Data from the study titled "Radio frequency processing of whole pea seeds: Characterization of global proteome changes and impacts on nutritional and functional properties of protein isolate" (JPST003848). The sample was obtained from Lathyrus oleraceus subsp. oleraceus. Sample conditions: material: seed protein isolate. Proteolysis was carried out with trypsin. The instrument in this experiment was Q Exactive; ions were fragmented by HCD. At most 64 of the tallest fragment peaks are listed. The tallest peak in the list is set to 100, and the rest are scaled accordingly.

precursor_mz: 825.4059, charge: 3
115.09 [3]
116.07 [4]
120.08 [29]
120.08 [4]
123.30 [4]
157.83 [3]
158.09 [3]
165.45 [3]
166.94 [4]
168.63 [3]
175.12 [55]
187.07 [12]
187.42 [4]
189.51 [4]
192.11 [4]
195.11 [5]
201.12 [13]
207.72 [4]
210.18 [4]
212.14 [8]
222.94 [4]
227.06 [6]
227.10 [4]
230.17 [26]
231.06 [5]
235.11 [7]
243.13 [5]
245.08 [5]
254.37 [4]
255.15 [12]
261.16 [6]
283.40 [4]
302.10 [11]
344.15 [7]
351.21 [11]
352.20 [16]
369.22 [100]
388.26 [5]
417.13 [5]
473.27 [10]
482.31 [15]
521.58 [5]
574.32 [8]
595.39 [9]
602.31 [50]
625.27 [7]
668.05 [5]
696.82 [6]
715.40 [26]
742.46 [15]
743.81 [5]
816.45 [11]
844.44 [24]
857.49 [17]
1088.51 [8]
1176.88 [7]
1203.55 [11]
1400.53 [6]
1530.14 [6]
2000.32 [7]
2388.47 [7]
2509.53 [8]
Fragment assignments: 175.12 is y1 +R, 369.22 is y3 +PP, 482.31 is y4 +L, 595.39 is y5 +L, 742.46 is y6 +F, 857.49 is y7 +D, 473.27 is b2 +[TMT6plex]-WG, 602.31 is b3 +E, 715.40 is b4 +L, 844.44 is b5 +E, 1088.51 is b7 +ED, 1203.55 is b8 +D, 158.09 is y1-17, 255.15 is y2-17, 351.21 is y3-18, 352.20 is y3-17, 388.26 is a1, 574.32 is a3, 816.45 is a5, 187.07 is int. GE, 195.11 is int. PP, 227.06 is int. ED-18, 231.06 is int. DD, 243.13 is int. EL, 245.08 is int. ED, 261.16 is int. FL, 302.10 is int. DGE, 344.15 is int. DLD, 417.13 is int. EDDG, 120.08 is Imm-F, 230.17 is whole tag
Top candidate: [TMT6plex]-WGELEEDDGEDLDFLLPPR
P(correct): 99%
Lower-ranked matches: none
Modifications: a TMT 6/10/11-plex tag on the N-terminus
Monoisotopic mass: 2473.1852 Da
Precursor error: +4.3 ppm
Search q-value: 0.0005
Measured neutral mass: 2473.196 Da
Order taken from the database: W1-G2, E6-D7, G9-L12